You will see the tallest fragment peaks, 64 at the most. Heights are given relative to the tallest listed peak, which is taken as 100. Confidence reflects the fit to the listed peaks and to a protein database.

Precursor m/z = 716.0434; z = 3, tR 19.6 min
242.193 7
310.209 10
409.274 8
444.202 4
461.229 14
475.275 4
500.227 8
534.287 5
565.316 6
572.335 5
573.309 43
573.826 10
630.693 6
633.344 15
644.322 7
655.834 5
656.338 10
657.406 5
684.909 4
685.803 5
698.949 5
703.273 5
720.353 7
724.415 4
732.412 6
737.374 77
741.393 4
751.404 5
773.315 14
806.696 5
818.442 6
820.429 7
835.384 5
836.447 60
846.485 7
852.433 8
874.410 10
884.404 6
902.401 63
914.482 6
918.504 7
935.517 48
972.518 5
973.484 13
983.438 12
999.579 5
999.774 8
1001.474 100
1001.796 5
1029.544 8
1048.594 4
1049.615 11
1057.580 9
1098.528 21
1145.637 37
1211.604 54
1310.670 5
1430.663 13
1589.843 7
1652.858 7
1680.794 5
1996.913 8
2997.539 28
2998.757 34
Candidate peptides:
#1 KVASEEEEVPLVVYLKENA (strong, 90%)
Modifications: none
Elemental formula: C96H156N22O33
Intensity explained: 67%
Protein match: Synaptopodin (Synpo, Q9Z327)
Observed mass: 2145.108 Da
Order not shown by the fragments: K1-E6, Y14-L15, K16-A19
Peak identities: int VPL = 310.209 | int VPLV = 409.274 | y4-NH3 = 444.202 | y4 = 461.229 | int YLKE = 534.287 | int PLVVY = 572.335 | y10^2+ = 573.309 | b6 = 644.322 | b12^2+ = 655.834 | y6-NH3 = 720.353 | y6 = 737.374 | y7-H2O = 818.442 | y7 = 836.447 | a8 = 874.410 | b8-H2O = 884.404 | b8 = 902.401 | y8-NH3 = 918.504 | y8 = 935.517 | a9 = 973.484 | b9-H2O = 983.438 | b9 = 1001.474 | y9 = 1048.594 | b10 = 1098.528 | y10 = 1145.637 | b11 = 1211.604 | b12 = 1310.670

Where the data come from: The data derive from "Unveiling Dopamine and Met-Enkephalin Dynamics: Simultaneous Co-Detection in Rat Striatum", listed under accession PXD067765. Sample origin: Rattus norvegicus. Fast-scan cyclic voltammetry at carbon microelectrodes was used to co-detect dopamine and met-enkephalin release in rat striatal slices under electrical stimulation of varying parameters. Peptides released from slices were captured on C18 microbeads and analysed by mass spectrometry to validate the enkephalin signals. Released neuropeptides captured on C18 microbeads placed on striatal slices, eluted and analysed by nanoLC-nanoESI-TIMS-MS/MS on a Bruker timsTOF Pro 2. Sample conditions: material: striatal slice releasate; extract: C18 microbead capture. Protease digestion: not performed. Acquisition instrument: timsTOF Pro 2.